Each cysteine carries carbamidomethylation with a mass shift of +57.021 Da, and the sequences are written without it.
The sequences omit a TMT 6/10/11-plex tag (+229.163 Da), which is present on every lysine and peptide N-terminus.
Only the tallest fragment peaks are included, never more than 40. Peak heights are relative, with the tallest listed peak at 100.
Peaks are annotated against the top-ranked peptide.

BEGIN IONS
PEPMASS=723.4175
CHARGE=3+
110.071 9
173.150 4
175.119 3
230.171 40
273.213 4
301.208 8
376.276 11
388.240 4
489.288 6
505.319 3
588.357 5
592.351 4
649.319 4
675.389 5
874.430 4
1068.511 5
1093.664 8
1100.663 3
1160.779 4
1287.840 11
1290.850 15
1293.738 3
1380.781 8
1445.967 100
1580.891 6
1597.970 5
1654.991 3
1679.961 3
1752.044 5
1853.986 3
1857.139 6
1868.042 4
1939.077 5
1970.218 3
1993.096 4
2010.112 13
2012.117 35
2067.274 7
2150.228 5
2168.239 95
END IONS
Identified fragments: tag ion (230.171) | a1 (273.213) | b1 (301.208) | y1 (376.276) | b2 (388.240) | b3 (489.288) | y2 (505.319) | b4 (588.357) | y3 (592.351) | b5 (675.389) | y6 (1093.664) | y8 (1293.738) | y9 (1380.781) | y11 (1580.891) | y12 (1679.961) | y14 (1868.042) | parent (2168.239)
Peptide call: ASTVSLSAESGKSEK, 99%
Modifications: only the fixed ones
Formula: C84[13C]12H165N20[15N]3O32
Protein: NADH dehydrogenase [ubiquinone] flavoprotein 3, mitochondrial (NDUFV3, P56181)
Location: 29-43
Peptide ends: one end was not made by the enzyme
Order not fixed by the main ion series: A8-E9, S10-K12

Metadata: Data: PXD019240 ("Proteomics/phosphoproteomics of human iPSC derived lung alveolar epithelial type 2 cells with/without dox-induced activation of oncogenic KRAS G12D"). Species of origin: Homo sapiens. The sample: strain: iPSC line with NKX2-1 GFP and SFTPC tdTomato reporters; material: iPSC-derived alveolar epithelial type 2 cells; genotype: doxycycline-inducible KRAS G12D in AAVS1; extract: whole proteome; tmt mix: doxycycline vs vehicle. The digest was prepared with trypsin. The peptides were measured on Q Exactive HF-X. Note that fragments of known charge are reported as if singly charged.